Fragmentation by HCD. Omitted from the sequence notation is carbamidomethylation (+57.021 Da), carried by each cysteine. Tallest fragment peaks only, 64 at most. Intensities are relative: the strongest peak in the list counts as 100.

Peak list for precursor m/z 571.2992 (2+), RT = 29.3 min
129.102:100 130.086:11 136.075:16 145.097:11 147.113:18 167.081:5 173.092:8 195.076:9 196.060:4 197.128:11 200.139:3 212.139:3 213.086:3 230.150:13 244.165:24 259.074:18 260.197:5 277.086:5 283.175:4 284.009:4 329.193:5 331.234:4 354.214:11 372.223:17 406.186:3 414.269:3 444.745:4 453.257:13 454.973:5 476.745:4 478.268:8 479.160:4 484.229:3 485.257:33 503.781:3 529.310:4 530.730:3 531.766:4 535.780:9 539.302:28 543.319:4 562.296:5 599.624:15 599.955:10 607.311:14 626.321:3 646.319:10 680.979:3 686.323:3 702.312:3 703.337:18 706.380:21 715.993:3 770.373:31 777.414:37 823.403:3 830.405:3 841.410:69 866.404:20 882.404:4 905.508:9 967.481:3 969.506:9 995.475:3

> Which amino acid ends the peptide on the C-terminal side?
K = lysine.

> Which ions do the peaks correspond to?
129.10: y1-H2O, 130.09: y1-NH3, 136.08: Y immonium, 145.10: a2, 147.11: y1, 173.09: b2, 200.14: int(KA), 212.14: int(TK-H2O), 230.15: int(TK), 259.07: int(EM(ox)-H2O), 260.20: y2, 277.09: int(EM(ox)), 283.18: b3-H2O, 331.23: y3, 354.21: b4-H2O, 372.22: b4, 406.19: b7^2, 414.27: y4-CH4SO, 453.26: y8-CH4SO^2, 476.75: y8-NH3^2, 478.27: y4, 485.26: y8^2, 503.78: y9-CH4SO^2, 535.78: y9^2, 539.30: precursor-CH4SO^2, 562.30: precursor-H2O^2, 607.31: y5, 646.32: b6-H2O, 706.38: y6-CH4SO, 770.37: y6, 777.41: y7-CH4SO, 823.40: y7-H2O, 841.41: y7, 882.40: b8, 905.51: y8-CH4SO, 969.51: y8

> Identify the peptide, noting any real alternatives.
* ATKAYEM(ox)ALK	confident